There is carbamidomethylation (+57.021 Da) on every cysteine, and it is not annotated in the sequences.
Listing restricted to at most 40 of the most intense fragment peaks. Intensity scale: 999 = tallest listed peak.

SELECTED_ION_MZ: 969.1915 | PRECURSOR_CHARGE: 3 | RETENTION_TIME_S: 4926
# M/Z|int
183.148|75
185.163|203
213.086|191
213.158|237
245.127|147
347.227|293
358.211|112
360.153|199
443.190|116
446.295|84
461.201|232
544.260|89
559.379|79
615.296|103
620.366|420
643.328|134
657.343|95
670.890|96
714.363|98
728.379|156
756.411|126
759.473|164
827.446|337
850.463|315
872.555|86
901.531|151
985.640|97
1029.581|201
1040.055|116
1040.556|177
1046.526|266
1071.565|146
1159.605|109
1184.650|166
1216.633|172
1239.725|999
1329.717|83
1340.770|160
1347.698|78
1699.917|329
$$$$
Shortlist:
* VLVDTDIAPFIPDFTPLQNEVLVSLK, carrying a sodium ion in place of a proton (+21.982 Da) at an undetermined site | 90%
Neutral mass: 2904.553 Da
Fragment ions: {"1239.725": "y11", "620.366": "y11++", "827.446": "b8", "347.227": "y3", "213.158": "b2", "185.163": "a2", "1029.581": "y9", "1040.556": "y18++ iso1", "1184.650": "b11", "1340.770": "y12", "901.531": "y8", "245.127": "internal-PF", "1071.565": "b10", "643.328": "b6", "756.411": "b7", "1040.055": "y18++", "358.211": "internal-PFI", "670.890": "y12++", "446.295": "y4", "559.379": "y5"}

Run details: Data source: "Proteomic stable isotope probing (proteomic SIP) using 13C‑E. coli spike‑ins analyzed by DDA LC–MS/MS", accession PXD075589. Experimental condition: organism: mouse gut microbiome with Escherichia coli spike-in; material: feces peptides spiked with E. coli peptides; treatment: 13C-labeled E. coli peptide spike-in; dose: 50 atom% 13C. Proteins were digested with trypsin. Tandem mass spectra were obtained on Orbitrap Fusion by means of HCD fragmentation.